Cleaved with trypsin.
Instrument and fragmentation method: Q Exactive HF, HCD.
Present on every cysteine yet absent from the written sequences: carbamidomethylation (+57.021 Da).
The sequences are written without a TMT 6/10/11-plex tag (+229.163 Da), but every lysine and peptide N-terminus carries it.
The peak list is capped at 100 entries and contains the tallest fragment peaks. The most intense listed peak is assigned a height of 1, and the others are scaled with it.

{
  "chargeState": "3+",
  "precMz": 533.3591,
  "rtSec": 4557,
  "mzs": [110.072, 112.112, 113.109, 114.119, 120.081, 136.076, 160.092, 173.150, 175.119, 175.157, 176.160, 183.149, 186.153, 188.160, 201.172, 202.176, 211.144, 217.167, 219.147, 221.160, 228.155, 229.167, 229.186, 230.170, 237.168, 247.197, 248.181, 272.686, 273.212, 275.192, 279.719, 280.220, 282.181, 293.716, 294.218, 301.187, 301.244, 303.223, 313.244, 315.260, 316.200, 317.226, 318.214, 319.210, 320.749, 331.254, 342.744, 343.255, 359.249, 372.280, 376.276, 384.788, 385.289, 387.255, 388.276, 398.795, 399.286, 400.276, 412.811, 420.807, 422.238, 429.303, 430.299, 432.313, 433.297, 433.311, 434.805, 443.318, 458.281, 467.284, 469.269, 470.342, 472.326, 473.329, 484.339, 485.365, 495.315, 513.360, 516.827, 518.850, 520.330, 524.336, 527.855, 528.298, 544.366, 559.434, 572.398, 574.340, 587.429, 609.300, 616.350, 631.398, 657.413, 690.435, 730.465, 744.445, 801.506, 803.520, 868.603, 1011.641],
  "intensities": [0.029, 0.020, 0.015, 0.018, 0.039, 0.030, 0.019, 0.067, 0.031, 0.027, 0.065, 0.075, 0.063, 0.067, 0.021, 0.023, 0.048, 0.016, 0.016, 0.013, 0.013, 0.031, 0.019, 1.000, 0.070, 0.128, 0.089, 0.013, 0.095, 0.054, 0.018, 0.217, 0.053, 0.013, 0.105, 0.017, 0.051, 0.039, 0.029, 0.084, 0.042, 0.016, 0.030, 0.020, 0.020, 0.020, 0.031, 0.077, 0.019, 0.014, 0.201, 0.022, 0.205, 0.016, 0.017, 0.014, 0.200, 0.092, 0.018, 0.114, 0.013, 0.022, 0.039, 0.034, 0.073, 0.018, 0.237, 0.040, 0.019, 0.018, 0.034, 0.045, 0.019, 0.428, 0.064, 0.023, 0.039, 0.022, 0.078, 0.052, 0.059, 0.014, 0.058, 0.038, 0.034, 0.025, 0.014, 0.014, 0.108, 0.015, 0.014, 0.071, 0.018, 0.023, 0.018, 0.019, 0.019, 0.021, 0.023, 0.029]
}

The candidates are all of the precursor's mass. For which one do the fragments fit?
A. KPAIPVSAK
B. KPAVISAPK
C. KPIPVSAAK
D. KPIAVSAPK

(D)

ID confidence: firm, 99%
Peak identities:
230.170 → intact tag
237.168 → y2++
272.686 → y3++
282.181 → internal PIA
294.218 → b1++
316.200 → y4++
342.744 → b2++
359.249 → y1-NH3+
376.276 → y1+
399.286 → b3++
434.805 → b4++
473.329 → y2+
484.339 → b5++
518.850 → b6-H2O++
527.855 → b6++
544.366 → y3+
559.434 → a1+
587.429 → b1+
631.398 → y4+
730.465 → y5+
801.506 → y6+
868.603 → b4+
1011.641 → y8+